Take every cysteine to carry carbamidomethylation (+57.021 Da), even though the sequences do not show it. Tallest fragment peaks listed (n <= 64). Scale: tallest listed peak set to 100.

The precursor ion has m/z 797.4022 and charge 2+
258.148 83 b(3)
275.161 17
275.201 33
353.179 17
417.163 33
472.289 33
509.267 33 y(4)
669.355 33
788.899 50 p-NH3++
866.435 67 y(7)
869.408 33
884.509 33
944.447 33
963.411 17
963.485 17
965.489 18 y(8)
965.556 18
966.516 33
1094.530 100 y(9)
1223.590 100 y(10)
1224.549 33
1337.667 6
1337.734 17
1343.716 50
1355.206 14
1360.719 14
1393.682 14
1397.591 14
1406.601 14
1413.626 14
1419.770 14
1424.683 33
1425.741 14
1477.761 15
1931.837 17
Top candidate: GLSLEEVDELYAQK (90%)
PTMs: none
Molecular formula: C70H112N16O26
Explained intensity: 41%
Backbone bonds with an ion: 6 of 13
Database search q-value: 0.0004
Observed mass: 1592.790 Da
Stretches of unproven order: G1-S3, D8-L10, Y11-K14

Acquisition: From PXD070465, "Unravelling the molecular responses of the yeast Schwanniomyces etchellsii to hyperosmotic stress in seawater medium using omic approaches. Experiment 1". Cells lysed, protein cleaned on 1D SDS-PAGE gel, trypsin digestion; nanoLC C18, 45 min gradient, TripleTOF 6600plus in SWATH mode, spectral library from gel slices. Sample conditions: organism: Schwanniomyces etchellsii; strain: CECT 11406; material: yeast cells. Proteins were subjected to digestion with trypsin. MS instrument: TripleTOF 6600+.